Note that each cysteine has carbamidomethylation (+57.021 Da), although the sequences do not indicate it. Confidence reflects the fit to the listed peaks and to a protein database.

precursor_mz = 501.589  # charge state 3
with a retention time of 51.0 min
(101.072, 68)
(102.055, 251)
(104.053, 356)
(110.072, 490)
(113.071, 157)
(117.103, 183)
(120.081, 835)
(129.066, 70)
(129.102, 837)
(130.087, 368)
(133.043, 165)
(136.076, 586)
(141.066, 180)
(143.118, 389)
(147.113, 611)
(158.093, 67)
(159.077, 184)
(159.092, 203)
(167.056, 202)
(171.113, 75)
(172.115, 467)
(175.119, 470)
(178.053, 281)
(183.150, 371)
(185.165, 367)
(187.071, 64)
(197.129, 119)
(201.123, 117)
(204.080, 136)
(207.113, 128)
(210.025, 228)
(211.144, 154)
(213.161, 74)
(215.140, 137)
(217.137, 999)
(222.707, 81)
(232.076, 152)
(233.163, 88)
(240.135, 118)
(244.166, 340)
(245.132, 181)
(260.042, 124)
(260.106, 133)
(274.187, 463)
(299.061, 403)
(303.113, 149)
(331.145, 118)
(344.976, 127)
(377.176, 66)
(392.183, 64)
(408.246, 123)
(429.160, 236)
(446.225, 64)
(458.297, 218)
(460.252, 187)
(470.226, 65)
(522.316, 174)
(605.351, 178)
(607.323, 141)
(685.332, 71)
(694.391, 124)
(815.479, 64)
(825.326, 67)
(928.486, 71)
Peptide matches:
1. MIVCAAYAHELPK: probable, 90%
Formula: C67H107N17O18S2
Matched intensity: 39%
From protein: Large ribosomal subunit protein uL18 (RPL5, P46777)
Organism: Homo sapiens
Order not shown by the fragments: M1-I2, V3-A5, A6-Y7, A8-L11
Peak assignments: 217.137 is a2+ | 129.102 is y1-H2O+ | 147.113 is y1+ | 136.076 is imm. Y | 110.072 is imm. H | 130.087 is y1-NH3+ | 104.053 is imm. M | 244.166 is y2+ | 102.055 is imm. E | 245.132 is b2+ | 605.351 is y5-H2O+ | 133.043 is imm. C(cam) | 303.113 is internal CAA | 694.391 is y6+ | 331.145 is internal VCA | 928.486 is y8+

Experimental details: Source species: Homo sapiens. The sample: material: colon tissue; method: LC-MS/MS, Q Exactive HF. Fragmentation: HCD.